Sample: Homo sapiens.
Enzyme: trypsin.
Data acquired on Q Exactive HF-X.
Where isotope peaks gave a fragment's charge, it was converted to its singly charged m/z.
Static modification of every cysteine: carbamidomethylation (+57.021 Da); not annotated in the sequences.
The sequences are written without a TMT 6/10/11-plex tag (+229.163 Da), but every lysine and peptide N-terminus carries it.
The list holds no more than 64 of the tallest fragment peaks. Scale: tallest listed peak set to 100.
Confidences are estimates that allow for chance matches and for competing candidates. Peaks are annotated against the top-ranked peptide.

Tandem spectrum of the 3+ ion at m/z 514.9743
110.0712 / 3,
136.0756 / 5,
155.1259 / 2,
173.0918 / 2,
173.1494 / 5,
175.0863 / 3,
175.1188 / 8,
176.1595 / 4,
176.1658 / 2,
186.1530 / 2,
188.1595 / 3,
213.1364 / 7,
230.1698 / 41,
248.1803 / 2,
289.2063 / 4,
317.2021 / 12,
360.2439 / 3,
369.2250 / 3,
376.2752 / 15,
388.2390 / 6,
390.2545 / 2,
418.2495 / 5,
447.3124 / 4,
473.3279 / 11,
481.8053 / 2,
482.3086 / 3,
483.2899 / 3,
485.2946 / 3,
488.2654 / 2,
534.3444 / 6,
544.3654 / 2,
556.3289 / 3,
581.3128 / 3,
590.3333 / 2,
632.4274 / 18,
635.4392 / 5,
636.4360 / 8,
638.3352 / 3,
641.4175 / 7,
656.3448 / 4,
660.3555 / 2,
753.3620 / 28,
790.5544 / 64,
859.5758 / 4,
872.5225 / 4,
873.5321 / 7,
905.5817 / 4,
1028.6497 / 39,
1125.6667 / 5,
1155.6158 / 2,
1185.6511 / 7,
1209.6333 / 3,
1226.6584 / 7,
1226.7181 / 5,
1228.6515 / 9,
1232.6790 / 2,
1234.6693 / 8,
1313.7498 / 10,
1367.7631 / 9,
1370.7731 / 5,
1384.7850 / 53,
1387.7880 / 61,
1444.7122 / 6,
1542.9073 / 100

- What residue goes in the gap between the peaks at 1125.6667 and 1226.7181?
  Observed difference: 101.0514. Matching residue: threonine (T). Residue mass: 101.0477.

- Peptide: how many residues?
  Its length is 8 residues.

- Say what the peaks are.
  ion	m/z
y1	376.2752
y3	790.5544
y4	905.5817
y5++	481.8053
y6	1125.6667
y7	1226.7181
b1	317.2021
b2	418.2495
b3	581.3128
b4	638.3352
b5	753.3620
a1	289.2063
a2	390.2545
parent	1542.9073
imm. Y	136.0756
intact tag	230.1698

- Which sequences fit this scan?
    STYGN[Deamidated]GKK 99%

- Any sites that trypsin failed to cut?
  The peptide has 1, after K7.

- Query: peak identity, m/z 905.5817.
  The ion y4 accounts for m/z 905.5817: the last 4 residues (NGKK), charge 1+.